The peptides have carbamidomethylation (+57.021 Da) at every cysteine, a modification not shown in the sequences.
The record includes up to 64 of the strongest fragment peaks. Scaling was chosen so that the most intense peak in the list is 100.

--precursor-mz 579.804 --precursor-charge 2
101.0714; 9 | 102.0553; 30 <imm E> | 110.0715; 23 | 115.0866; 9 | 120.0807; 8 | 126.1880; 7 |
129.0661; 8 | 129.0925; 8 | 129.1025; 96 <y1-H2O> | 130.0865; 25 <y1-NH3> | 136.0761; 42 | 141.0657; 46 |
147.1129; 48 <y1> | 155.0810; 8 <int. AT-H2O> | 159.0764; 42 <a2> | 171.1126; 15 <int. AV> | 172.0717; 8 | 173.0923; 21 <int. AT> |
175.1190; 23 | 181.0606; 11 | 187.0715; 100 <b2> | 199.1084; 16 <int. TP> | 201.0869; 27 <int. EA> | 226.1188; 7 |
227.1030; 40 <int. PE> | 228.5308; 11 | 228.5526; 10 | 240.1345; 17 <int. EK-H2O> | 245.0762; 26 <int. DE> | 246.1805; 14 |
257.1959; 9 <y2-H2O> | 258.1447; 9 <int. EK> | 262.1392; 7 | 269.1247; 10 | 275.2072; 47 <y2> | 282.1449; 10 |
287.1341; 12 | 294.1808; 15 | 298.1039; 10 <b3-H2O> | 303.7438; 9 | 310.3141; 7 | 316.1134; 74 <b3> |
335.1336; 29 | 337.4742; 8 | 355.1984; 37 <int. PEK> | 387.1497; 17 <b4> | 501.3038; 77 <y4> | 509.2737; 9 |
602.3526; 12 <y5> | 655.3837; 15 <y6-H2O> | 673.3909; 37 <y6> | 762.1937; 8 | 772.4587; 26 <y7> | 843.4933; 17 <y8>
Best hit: ADEAVATPEKK, very high
Modified residues: none
Calculated mass: 1157.5928 Da
Share of listed intensity explained: 71%
Source protein: Anon1A4 (Df31, O16043)
Measured neutral mass: 1157.593 Da
Residues the ladder does not order: A1-D2, P8-E9

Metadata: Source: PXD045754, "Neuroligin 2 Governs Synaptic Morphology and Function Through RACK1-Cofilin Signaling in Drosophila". The analysed material came from Drosophila melanogaster. The study asks how Drosophila Neuroligin 2 (DNlg2) controls F-actin assembly at the neuromuscular junction. Mass spectrometry was used to find DNlg2-interacting proteins. One experiment used GFP-Trap pull-down of EGFP-tagged DNlg2 against a GFP-only control. The other used GST pull-downs of the extracellular and intracellular DNlg2 fragments incubated with adult fly head lysate. Sample details: extract: affinity pull-down. Enzymatic digestion was performed using trypsin. Fragmentation was carried out by HCD, with Q Exactive as the instrument.